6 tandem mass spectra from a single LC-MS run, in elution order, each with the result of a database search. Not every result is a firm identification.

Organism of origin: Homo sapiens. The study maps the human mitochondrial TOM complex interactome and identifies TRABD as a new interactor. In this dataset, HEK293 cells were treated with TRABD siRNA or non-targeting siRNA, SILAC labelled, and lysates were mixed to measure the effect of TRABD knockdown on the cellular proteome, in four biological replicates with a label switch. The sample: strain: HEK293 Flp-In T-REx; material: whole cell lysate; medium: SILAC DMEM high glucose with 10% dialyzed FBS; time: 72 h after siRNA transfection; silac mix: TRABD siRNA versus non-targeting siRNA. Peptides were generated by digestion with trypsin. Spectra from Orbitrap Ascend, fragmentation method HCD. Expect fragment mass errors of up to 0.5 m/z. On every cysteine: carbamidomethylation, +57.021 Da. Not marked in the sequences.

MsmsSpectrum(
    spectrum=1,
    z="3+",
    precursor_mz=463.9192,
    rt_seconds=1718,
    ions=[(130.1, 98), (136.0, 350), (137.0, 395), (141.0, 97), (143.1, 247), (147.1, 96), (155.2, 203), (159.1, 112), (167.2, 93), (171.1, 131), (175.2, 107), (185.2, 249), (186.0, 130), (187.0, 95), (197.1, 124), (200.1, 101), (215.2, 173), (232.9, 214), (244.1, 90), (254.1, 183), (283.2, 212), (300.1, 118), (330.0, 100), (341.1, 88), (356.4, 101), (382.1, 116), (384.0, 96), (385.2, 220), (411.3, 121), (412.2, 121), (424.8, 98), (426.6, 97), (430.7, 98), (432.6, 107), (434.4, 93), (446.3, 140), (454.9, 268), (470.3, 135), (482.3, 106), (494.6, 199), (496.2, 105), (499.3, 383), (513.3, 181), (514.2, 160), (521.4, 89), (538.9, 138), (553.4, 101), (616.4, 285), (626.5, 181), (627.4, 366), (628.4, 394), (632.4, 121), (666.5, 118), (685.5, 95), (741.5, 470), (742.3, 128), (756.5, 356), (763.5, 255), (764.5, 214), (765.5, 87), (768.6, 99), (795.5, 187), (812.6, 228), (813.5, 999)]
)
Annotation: {"185.2": "y1 +R[Label:13C(6)15N(4)]", "521.4": "y4 +EAK[Label:13C(6)15N(2)]", "538.9": "y9^2", "385.2": "b4", "513.3": "b5 +Q", "626.5": "b6 +L", "167.2": "y1-18", "632.4": "y5-18", "496.2": "b5-17", "215.2": "a2"}
Leading candidate: ELAAQLNEEAK[Label:13C(6)15N(2)]R[Label:13C(6)15N(4)]
Estimated probability: 55%
Other possibilities: none of these (prob. 45%)
Precursor neutral mass: 1388.736 Da

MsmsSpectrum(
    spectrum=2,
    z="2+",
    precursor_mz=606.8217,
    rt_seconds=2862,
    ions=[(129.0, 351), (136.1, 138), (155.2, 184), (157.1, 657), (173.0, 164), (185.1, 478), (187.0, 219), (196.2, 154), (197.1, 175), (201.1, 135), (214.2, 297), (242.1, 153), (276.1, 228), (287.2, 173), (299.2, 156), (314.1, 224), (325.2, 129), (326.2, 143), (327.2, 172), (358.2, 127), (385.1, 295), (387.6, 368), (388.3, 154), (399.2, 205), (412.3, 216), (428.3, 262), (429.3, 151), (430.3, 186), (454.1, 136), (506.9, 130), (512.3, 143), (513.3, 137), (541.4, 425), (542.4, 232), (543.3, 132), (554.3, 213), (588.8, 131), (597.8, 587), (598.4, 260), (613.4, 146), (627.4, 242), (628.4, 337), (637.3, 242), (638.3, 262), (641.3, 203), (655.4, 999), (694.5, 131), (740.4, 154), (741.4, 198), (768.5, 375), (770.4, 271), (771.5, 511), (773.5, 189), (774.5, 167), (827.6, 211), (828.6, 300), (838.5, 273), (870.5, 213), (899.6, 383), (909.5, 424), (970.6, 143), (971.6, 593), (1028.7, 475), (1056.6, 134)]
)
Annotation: {"155.2": "y1 +K[Label:13C(6)15N(2)]", "299.2": "y3 +GS", "412.3": "y4 +L", "541.4": "y5 +E", "598.4": "y6 +G", "655.4": "y7 +G", "768.5": "y8 +L", "899.6": "y9 +M", "1028.7": "y10 +E", "185.1": "b2 +AI", "314.1": "b3 +E", "971.6": "b10", "157.1": "a2", "773.5": "a8", "597.8": "p-18^2"}
Leading candidate: AIEMLGGELGSK[Label:13C(6)15N(2)]
Estimated probability: 99%
Modified residues: a heavy SILAC label on K12 | Molecular formula: C45[13C]6H89N11[15N]2O18S | Precursor error: -1.9 ppm | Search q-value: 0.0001 | Precursor neutral mass: 1211.629 Da | Order taken from the database: A1-I2

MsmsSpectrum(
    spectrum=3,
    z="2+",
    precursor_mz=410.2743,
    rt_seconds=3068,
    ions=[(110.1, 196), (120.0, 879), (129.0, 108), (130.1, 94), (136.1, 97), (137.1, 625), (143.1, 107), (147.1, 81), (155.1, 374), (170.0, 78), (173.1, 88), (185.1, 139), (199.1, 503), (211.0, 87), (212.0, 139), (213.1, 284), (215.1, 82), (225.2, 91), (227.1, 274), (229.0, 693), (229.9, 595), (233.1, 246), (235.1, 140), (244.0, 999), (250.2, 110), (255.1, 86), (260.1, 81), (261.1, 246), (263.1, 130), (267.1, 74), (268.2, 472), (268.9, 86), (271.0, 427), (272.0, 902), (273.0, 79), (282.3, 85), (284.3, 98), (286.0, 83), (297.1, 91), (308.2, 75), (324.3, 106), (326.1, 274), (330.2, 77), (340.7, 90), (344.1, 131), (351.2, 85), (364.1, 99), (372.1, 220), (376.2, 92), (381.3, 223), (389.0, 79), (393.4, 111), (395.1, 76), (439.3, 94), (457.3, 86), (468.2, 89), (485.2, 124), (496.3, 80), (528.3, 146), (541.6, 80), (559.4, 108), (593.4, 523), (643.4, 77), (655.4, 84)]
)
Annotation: {"155.1": "y1 +K[Label:13C(6)15N(2)]", "268.2": "y2 +L", "381.3": "y3 +I", "496.3": "y4 +D", "593.4": "y5 +P", "297.1": "y5^2", "227.1": "b2 +IL", "324.3": "b3 +P", "439.3": "b4 +D", "137.1": "y1-18", "250.2": "y2-18", "199.1": "a2"}
Leading candidate: ILPDILK[Label:13C(6)15N(2)]
Estimated probability: 99%
Modified residues: a heavy SILAC label on K7 | Molecular formula: C33[13C]6H70N6[15N]2O10 | Precursor error: -2.0 ppm | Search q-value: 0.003 | Precursor neutral mass: 818.534 Da | Order taken from the database: none

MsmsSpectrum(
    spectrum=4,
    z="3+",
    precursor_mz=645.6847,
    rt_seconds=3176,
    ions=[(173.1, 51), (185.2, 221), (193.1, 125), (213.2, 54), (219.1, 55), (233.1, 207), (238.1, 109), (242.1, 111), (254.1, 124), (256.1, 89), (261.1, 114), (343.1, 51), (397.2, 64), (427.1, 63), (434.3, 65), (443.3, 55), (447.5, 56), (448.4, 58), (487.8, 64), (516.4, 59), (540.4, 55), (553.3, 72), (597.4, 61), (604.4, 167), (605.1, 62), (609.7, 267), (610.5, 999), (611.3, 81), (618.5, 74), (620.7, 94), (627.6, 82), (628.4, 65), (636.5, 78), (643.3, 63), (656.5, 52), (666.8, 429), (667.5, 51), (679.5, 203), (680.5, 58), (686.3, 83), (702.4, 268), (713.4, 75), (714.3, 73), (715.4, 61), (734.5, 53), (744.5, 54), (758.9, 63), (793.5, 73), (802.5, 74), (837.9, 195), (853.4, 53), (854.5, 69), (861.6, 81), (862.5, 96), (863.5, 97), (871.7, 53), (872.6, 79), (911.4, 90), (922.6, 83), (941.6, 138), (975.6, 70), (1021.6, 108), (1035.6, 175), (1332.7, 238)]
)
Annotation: {"185.2": "y1 +R[Label:13C(6)15N(4)]", "434.3": "y3 +IK[Label:13C(6)15N(2)]", "872.6": "y7", "1035.6": "y8 +Y", "618.5": "y10^2 +SI", "1332.7": "y11 +P", "666.8": "y11^2", "702.4": "y12^2 +A", "758.9": "y13^2 +I", "802.5": "y14^2 +S", "837.9": "y15^2 +A", "911.4": "y16^2 +F", "261.1": "b2 +IF", "854.5": "y7-18", "793.5": "y14-18^2", "620.7": "b12-18^2", "233.1": "a2"}
Leading candidate: IFASIAPSIYGHEDIK[Label:13C(6)15N(2)]R[Label:13C(6)15N(4)]
Estimated probability: 99%
Modified residues: a heavy SILAC label on K16 and a heavy SILAC label on R17 | Molecular formula: C76[13C]12H137N17[15N]6O25 | Precursor error: -3.0 ppm | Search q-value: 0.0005 | Precursor neutral mass: 1934.032 Da | Order taken from the database: S8-I9, G11-D14, I15-K16

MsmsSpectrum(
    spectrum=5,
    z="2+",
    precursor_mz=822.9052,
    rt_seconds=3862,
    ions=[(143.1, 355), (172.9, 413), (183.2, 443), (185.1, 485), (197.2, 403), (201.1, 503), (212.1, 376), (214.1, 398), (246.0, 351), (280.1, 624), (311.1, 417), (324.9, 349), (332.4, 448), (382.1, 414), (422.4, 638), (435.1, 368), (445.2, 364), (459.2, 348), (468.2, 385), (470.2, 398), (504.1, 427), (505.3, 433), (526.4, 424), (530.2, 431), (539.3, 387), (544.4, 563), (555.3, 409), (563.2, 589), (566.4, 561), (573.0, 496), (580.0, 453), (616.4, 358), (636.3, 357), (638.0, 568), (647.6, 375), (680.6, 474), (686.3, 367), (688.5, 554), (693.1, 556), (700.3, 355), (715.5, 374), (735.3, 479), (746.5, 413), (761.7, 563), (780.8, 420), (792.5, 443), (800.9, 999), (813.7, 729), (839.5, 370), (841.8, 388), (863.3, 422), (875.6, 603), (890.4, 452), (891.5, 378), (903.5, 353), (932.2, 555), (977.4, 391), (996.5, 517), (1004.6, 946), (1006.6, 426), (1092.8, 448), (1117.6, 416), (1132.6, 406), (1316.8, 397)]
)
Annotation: {"468.2": "y4", "746.5": "y6 +DY", "875.6": "y7 +E", "1006.6": "y8 +M", "1316.8": "y10 +FY", "212.1": "b2-18", "459.2": "b4-17", "813.7": "p-18^2"}
Leading candidate: QTVFYMEDYLTVK[Label:13C(6)15N(2)]
Estimated probability: 50%
Other possibilities: none of these (prob. 50%)
Precursor neutral mass: 1643.796 Da

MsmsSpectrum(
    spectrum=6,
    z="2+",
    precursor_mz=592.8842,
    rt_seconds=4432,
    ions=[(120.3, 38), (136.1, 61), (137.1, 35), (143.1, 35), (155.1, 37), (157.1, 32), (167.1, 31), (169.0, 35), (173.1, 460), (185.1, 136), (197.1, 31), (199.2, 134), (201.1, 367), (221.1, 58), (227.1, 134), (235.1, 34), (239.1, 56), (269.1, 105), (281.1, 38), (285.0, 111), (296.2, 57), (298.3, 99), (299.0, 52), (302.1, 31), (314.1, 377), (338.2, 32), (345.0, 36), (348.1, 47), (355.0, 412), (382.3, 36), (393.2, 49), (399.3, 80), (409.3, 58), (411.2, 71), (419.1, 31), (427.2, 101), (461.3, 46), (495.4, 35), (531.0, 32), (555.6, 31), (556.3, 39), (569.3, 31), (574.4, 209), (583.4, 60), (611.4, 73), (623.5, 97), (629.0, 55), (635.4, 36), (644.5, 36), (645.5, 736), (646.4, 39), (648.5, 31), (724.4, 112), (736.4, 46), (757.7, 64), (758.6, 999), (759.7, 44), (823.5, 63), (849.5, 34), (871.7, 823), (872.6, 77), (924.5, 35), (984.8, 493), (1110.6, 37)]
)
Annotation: {"185.1": "y1 +R[Label:13C(6)15N(4)]", "298.3": "y2 +I", "411.2": "y3 +L", "574.4": "y4 +Y", "645.5": "y5 +A", "758.6": "y6 +L", "871.7": "y7 +L", "984.8": "y8 +L", "201.1": "b2 +SL", "314.1": "b3 +L", "427.2": "b4 +L", "611.4": "b6 +LA", "167.1": "y1-18", "281.1": "y2-17", "556.3": "y4-18", "296.2": "b3-18", "409.3": "b4-18", "173.1": "a2", "399.3": "a4", "136.1": "immonium Y", "646.4": "y5 13C", "759.7": "y6 13C", "872.6": "y7 13C"}
Leading candidate: SLLLLAYLIR[Label:13C(6)15N(4)]
Estimated probability: 99%
Modified residues: a heavy SILAC label on R10 | Molecular formula: C51[13C]6H99N9[15N]4O13 | Precursor error: -2.5 ppm | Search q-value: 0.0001 | Precursor neutral mass: 1183.754 Da | Order taken from the database: S1-L2